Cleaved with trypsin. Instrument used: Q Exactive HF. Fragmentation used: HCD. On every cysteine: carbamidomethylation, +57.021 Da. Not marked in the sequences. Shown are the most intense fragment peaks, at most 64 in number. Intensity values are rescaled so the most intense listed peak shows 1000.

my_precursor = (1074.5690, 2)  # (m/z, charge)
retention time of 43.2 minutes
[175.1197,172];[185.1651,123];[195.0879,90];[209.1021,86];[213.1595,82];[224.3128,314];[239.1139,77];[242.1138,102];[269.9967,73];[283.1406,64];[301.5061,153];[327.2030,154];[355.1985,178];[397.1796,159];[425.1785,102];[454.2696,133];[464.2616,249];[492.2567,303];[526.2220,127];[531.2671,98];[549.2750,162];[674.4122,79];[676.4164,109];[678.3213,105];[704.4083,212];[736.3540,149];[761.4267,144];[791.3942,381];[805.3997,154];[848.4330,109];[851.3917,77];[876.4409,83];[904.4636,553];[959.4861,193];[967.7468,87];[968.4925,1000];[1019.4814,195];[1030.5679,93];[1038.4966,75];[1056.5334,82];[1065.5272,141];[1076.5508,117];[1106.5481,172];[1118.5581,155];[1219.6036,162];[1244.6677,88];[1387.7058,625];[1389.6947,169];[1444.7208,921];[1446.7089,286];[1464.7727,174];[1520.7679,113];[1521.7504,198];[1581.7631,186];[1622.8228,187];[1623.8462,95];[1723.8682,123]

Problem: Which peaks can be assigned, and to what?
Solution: 175.1197 y1, 185.1651 a2, 195.0879 int(HG), 213.1595 b2, 242.1138 int(PSG), 355.1985 int(IPSG), 454.2696 b5, 492.2567 int(PSGLH), 549.2750 int(PSGLHG), 676.4164 a7, 704.4083 b7, 761.4267 b8, 791.3942 y16(2+), 805.3997 y8, 876.4409 y18(2+), 904.4636 y9, 959.4861 y20-H2O(2+), 968.4925 y20(2+), 1019.4814 y10, 1030.5679 b11, 1118.5581 y11, 1219.6036 y12, 1244.6677 b13, 1387.7058 y14, 1444.7208 y15, 1581.7631 y16

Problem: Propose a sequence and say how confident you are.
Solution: VIPSGLHGPATVDVGNAGTVMR
How sure: 99%

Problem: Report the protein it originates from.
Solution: 3-phosphoshikimate 1-carboxyvinyltransferase (aroA, A0ABY6IEF2), residues 98 to 119.